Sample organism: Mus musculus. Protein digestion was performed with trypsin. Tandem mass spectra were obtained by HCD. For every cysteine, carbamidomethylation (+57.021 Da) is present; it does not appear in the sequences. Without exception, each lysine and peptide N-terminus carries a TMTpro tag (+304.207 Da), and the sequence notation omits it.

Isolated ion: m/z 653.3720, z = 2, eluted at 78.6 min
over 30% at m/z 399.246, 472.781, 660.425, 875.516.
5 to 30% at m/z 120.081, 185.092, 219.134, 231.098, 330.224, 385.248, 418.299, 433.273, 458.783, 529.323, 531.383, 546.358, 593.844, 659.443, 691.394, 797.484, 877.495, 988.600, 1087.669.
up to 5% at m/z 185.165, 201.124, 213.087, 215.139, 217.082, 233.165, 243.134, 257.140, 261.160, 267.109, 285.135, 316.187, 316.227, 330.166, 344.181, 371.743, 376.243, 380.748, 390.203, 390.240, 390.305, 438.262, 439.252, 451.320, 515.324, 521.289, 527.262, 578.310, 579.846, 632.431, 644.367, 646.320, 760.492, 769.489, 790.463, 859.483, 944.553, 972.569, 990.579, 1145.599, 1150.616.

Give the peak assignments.
y5 at 646.320; b1 at 418.299; b2 at 531.383; b3 at 660.425; b4 at 797.484; b4 2+ at 399.246; b5 at 944.553; b5 2+ at 472.781; b6 2+ at 529.323; b7 2+ at 593.844; y2-H2O at 231.098; y3-H2O at 344.181; b4-H2O 2+ at 390.240; a1 at 390.305; a3 at 632.431; a4 at 769.489; p-H2O 2+ at 644.367; internal LE-CO at 215.139; internal FL-CO at 233.165; internal LE at 243.134; internal HF-CO at 257.140; internal FL at 261.160; internal EH at 267.109; internal HF at 285.135; internal FLE at 390.203; internal LEHF at 527.262; imm F at 120.081

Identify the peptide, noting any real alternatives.
ILEHFLET (0.99)

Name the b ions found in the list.
b1, b2, b3, b4, b5, b6 and b7.

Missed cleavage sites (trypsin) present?
None.